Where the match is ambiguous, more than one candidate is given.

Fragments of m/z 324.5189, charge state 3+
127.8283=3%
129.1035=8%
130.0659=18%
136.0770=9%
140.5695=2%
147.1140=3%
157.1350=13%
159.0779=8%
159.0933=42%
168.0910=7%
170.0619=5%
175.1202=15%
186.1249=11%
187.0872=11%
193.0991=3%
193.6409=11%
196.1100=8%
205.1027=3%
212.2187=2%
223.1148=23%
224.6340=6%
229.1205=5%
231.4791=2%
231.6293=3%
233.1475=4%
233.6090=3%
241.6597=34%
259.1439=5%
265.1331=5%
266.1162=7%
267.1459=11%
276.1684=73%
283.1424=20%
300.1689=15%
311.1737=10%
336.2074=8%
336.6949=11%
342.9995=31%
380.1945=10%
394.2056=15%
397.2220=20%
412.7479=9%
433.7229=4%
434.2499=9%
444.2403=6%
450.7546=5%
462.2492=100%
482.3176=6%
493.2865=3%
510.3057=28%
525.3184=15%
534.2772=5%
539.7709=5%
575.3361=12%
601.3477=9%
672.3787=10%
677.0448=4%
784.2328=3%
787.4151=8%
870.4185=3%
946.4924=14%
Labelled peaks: 175.1202 y1+ +R, 276.1684 y2+ +T, 462.2492 y3+ +W, 231.6293 y3++, 575.3361 y4+ +L, 336.6949 y5++ +P, 300.1689 b2+ +(+57.02)-NK, 397.2220 b3+ +P, 510.3057 b4+ +L, 259.1439 y2-NH3+, 444.2403 y3-H2O+, 223.1148 y3-NH3++, 283.1424 b2-NH3+, 380.1945 b3-NH3+, 525.3184 int. KPLW, 159.0933 Imm-W
Best candidate: (+57.02)-NKPLWTR [likely]

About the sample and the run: Organism(s): Diplonema papillatum. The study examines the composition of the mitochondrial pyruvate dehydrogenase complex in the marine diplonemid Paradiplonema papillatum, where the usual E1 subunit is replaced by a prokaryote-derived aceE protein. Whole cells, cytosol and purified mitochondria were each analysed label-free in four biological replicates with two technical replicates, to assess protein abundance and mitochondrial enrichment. The sample: strain: ATCC 50162; material: cells; medium: ocean salt medium with 1% horse serum and 0.04% yeast extract; time: late exponential phase. Proteins were digested with trypsin. The peptides were measured on LTQ Orbitrap Elite. These are deconvoluted peaks, so an ion of higher charge, the precursor included, can appear at its 1+ m/z.